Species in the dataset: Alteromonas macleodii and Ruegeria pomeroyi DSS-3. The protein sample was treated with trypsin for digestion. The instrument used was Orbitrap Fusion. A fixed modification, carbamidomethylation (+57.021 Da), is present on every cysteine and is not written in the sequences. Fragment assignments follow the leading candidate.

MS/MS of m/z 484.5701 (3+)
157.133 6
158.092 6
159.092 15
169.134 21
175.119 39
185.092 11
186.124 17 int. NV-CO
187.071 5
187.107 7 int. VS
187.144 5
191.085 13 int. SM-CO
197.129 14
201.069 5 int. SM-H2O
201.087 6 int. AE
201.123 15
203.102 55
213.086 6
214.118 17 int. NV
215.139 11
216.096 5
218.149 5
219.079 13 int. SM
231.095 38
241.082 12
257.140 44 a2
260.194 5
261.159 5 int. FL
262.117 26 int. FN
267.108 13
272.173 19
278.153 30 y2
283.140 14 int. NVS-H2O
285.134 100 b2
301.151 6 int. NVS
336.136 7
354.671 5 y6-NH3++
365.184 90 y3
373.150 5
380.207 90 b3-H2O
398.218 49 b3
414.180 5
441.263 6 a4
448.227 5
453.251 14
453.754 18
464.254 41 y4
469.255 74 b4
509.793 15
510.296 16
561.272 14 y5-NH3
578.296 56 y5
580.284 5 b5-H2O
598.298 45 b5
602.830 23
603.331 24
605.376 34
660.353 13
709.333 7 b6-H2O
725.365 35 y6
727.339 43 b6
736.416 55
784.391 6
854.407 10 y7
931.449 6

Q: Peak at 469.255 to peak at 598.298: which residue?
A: A gap of 129.043 fits glutamate (E), residue mass 129.043.

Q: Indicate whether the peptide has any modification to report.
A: No modifications to list.

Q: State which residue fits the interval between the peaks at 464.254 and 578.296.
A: A gap of 114.042 fits asparagine (N), residue mass 114.043.

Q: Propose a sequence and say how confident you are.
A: {"HFLAEEFNVSMK": 0.99}

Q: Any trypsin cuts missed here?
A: Missed cleavages: none.

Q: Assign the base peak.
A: The ion b2 accounts for m/z 285.134: the first 2 residues (HF), charge 1+.

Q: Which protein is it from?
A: Malate dehydrogenase (mdh, Q5LXE1, Ruegeria pomeroyi), residues 155 to 166.